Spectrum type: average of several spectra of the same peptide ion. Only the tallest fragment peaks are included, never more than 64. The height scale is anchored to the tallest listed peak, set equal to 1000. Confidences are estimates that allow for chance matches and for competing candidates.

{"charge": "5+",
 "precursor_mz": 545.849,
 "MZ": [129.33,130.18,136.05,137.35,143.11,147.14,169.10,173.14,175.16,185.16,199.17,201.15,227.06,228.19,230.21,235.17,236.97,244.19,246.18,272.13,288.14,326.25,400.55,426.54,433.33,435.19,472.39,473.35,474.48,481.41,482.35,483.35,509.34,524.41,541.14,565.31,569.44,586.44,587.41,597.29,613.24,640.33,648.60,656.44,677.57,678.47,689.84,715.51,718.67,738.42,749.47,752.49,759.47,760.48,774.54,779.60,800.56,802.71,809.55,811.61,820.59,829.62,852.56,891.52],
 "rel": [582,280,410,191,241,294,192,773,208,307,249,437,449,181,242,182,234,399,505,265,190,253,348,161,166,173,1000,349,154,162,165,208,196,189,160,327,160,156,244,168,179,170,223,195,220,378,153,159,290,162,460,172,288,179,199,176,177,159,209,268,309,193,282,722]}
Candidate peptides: {"TQNHQEMFSLMHHVVM[Oxidation]GDDPEVK": 0.65, "TQNHQEMFSLM[Oxidation]HHVVMGDDPEVK": 0.25, "TQNHQEM[Oxidation]FSLMHHVVMGDDPEVK": 0.05}
Assigned peaks for the leading candidate:
472.39  y4
246.18  y2
749.47  y19+++
473.35  y4 M+1
147.14  y1
759.47  y7
811.61  b13++
326.25  b3-H2O
587.41  y5
230.21  b2
760.48  y7 M+1
435.19  b7++
481.41  b4
738.42  b6
689.84  y12++

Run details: In terms of species, the sample is from Zea mays. Fragmentation mode: HCD. Fragment m/z values are accurate only to about 0.5.